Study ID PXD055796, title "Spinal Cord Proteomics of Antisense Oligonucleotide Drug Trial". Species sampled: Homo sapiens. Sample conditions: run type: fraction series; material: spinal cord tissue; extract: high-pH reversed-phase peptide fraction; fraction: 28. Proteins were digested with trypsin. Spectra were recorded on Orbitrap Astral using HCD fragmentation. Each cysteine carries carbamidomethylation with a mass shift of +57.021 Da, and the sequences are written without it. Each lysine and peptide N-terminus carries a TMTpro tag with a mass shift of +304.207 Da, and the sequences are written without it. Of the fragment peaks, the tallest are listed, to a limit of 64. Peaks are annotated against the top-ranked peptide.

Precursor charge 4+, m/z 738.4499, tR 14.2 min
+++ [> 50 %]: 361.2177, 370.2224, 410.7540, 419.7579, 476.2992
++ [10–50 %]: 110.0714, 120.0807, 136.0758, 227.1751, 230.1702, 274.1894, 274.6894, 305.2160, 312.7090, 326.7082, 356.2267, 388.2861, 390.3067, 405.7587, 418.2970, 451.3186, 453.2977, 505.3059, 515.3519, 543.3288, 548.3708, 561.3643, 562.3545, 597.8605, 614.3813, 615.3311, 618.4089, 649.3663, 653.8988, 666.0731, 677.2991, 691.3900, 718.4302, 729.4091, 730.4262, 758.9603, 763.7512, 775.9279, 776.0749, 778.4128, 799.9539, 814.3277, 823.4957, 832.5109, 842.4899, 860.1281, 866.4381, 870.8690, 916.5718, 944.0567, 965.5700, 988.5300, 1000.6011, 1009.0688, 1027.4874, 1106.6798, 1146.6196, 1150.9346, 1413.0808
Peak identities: 451.3186 (y1), 614.3813 (y2), 729.4091 (y3), 842.4899 (y4), 758.9603 (y7(2+)), 944.0567 (y10(2+)), 1000.6011 (y11(2+)), 1106.6798 (y13(2+)), 418.2970 (b1), 515.3519 (b2), 326.7082 (b3(2+)), 370.2224 (b4(2+)), 419.7579 (b5(2+)), 476.2992 (b6(2+)), 653.8988 (b9(2+)), 666.0731 (b12(3+)), 361.2177 (b4-H2O(2+)), 410.7540 (b5-H2O(2+)), 390.3067 (a1), 227.1751 (internal LL), 561.3643 (internal QK), 562.3545 (internal KE), 110.0714 (imm(H)), 136.0758 (imm(Y)), 305.2160 (whole tag)
Putative peptide: LPHSVLLEIQKELLDYK
Probability correct: 0.99
Close rivals: -
Modifications: only the fixed ones
Chemical formula: C119[13C]21H231N25[15N]6O36
Matched intensity: 58%
Protein's organism: Homo sapiens
Observed mass: 2949.770 Da
Stretches of unproven order: E8-I9, K11-E12